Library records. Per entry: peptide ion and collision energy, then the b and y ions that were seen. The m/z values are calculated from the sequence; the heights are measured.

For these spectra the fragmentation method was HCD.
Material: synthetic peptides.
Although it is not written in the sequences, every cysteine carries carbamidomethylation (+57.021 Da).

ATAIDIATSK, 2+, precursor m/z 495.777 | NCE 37
147.113	25	y1
173.092	77	b2
234.145	41	y2
244.129	11	b3
335.193	67	y3
357.213	2	b4
406.230	60	y4
472.240	6	b5
519.314	49	y5
585.324	4	b6
634.341	100	y6
747.425	51	y7
757.409	2	b8
818.462	46	y8
919.509	3	y9

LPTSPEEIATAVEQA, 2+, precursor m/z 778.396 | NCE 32
211.144	11	b2
218.114	92	y2
312.192	7	b3
347.156	29	y3
399.224	11	b4
446.225	8	y4
625.319	16	b6
754.362	100	b7
867.446	64	b8
938.483	38	b9
1039.531	22	b10
1110.568	60	b11
1209.636	21	b12
1338.679	8	b13

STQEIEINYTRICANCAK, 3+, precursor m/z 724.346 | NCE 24
446.188	12	b4
685.819	25	y11++
742.361	25	y12++
806.882	100	y13++
863.424	62	y14++
927.945	62	y15++
991.975	38	y16++
992.476	25	y8

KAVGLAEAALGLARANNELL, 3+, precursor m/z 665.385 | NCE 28
132.102	14	y1
245.186	15	y2
299.208	1	b3
370.719	3	b8++
406.237	8	b9++
462.779	4	b10++
469.313	2	b5
491.290	5	b11++
540.350	2	b6
547.832	2	b12++
583.351	1	b13++
661.401	7	b14++
669.393	3	b7
696.920	5	b15++
740.430	6	b8
753.941	7	b16++
810.963	17	b17++
811.467	31	b9
829.453	2	y7
875.484	100	b18++
900.490	3	y8
924.551	5	b10
932.026	19	b19++
981.573	7	b11
1013.574	1	y9
1070.595	4	y10

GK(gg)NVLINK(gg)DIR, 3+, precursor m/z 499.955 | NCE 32
175.119	21	y1
257.143	5	b4++
288.203	74	y2
300.167	12	b2
323.188	5	y4++
380.209	15	y5++
403.230	29	y3
414.210	15	b3
436.751	9	y6++
513.278	30	b4
626.362	35	b5
645.368	37	y4
739.446	7	b6
759.411	100	y5
872.495	65	y6
985.579	25	y7

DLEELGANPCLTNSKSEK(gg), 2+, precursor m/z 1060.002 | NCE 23
229.118	3	b2
261.156	6	y1
358.161	7	b3
390.198	2	y2
477.230	5	y3
487.203	25	b4
600.288	24	b5
605.325	4	y4
639.311	4	y10++
657.309	14	b6
692.357	7	y5
696.333	3	y11++
728.346	30	b7
731.851	2	y12++
760.362	8	y13++
806.400	10	y6
816.904	18	y14++
842.389	29	b8
881.425	13	y15++
907.448	19	y7
945.947	10	y16++
1002.489	7	y17++
1020.532	7	y8
1099.472	3	b10
1180.563	4	y9
1212.557	5	b11
1277.615	100	y10
1313.604	4	b12
1391.658	32	y11
1427.647	2	b13
1462.695	9	y12
1519.717	27	y13
1632.801	5	y14
1761.844	1	y15
1858.849	2	b17